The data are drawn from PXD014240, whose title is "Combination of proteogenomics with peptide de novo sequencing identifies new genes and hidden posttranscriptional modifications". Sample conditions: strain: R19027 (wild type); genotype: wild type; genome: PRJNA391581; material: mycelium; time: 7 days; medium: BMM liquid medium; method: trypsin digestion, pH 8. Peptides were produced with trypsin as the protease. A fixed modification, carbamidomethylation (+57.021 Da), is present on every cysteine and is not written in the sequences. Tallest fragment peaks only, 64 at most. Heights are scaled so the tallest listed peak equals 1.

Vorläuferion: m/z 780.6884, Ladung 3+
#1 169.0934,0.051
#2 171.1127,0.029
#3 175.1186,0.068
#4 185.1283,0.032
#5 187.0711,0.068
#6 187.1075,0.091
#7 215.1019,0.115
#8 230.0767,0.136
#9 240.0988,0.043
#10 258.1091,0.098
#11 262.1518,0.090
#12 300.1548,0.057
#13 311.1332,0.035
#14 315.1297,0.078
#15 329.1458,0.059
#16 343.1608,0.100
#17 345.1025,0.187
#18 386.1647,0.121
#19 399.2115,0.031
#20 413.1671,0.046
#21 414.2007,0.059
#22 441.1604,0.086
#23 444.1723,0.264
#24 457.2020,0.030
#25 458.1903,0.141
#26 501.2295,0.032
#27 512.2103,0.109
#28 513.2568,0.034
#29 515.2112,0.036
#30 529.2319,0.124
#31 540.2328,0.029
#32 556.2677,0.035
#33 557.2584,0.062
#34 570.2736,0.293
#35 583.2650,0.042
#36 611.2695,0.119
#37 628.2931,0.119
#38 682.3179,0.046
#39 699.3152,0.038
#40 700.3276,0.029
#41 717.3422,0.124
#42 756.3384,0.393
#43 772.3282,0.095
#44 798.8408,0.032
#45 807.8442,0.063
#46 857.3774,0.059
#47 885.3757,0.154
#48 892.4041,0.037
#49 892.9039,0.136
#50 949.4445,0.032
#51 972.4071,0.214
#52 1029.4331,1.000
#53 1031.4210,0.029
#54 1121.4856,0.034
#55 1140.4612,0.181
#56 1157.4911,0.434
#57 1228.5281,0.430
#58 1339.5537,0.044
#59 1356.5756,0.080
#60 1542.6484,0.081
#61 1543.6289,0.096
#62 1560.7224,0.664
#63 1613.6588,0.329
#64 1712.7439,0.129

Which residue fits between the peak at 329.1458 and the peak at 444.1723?
Gap of 115.0265 observed, consistent with residue mass 115.0269 for aspartate (D).

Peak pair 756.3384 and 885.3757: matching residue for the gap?
The separation is 129.0373, consistent with glutamate (E) at residue mass 129.0426.

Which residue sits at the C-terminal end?
R, that is, arginine.

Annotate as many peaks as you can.
y11+ at 1029.4331, y12+ at 1157.4911, y13+ at 1228.5281, y8+ at 756.3384, y6+ at 570.2736, b4+ at 444.1723, y10+ at 972.4071, internal DND at 345.1025, y12-NH3+ at 1140.4612, y9+ at 885.3757, internal DNDL at 458.1903, internal DN at 230.0767, y18+ at 1712.7439, internal AGEQ at 386.1647, b6-NH3+ at 611.2695, b6+ at 628.2931, b2+ at 215.1019, internal NDL at 343.1608, internal EQ at 258.1091, a2+ at 187.1075, y2+ at 262.1518, y16+ at 1542.6484, y14+ at 1356.5756, internal GEQ at 315.1297, y1+ at 175.1186, internal GE at 187.0711, b5+ at 557.2584, internal NDLA at 414.2007, b3+ at 329.1458, internal DLA at 300.1548, y14-NH3+ at 1339.5537, internal EQ-H2O at 240.0988, y7+ at 699.3152, y19++ at 892.4041, b3-H2O+ at 311.1332, y5+ at 513.2568, y17-NH3++ at 798.8408, internal LA at 185.1283, y3+ at 399.2115, internal EQAQ at 457.2020, b5-NH3+ at 540.2328, internal AV at 171.1127

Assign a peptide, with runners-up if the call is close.
VDNDLAVAGEQAQGSEGEGGGHSR, probability 99%

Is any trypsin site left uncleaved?
No missed cleavages.

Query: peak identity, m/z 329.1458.
Peak at m/z 329.1458, assigned b3+: the first 3 residues (VDN), charge 1+.